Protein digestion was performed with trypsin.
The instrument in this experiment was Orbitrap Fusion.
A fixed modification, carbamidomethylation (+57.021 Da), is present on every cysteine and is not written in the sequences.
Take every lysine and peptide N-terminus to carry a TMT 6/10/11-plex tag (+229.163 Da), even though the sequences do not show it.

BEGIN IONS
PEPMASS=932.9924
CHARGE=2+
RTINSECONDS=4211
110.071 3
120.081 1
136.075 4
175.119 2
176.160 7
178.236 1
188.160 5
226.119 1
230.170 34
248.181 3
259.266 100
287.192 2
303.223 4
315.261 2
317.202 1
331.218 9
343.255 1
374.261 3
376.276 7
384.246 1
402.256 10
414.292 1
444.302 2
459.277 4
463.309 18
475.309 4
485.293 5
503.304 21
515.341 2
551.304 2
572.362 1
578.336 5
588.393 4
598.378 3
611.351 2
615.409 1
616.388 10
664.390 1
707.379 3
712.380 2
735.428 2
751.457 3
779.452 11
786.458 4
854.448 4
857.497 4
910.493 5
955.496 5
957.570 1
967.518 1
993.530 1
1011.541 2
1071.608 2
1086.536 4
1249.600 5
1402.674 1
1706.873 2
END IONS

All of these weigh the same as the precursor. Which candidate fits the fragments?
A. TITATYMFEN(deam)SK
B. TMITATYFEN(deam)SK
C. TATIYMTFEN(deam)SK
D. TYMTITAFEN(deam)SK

Pick C, TATIYMTFEN(deam)SK. How many b and y ions does each candidate match? 11 for A, 8 for B, 16 for C and 8 for D.

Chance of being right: 99%
What each peak is: 376.276 (y1+), 463.309 (y2+), 578.336 (y3+), 707.379 (y4+), 854.448 (y5+), 955.496 (y6+), 1086.536 (y7+), 1249.600 (y8+), 331.218 (b1+), 402.256 (b2+), 503.304 (b3+), 616.388 (b4+), 779.452 (b5+), 910.493 (b6+), 1011.541 (b7+), 1402.674 (b10+), 384.246 (b2-H2O+), 485.293 (b3-H2O+), 598.378 (b4-H2O+), 993.530 (b7-H2O+), 303.223 (a1+), 374.261 (a2+), 475.309 (a3+), 588.393 (a4+), 751.457 (a5+), 120.081 (imm. F), 136.075 (imm. Y), 230.170 (cleaved tag)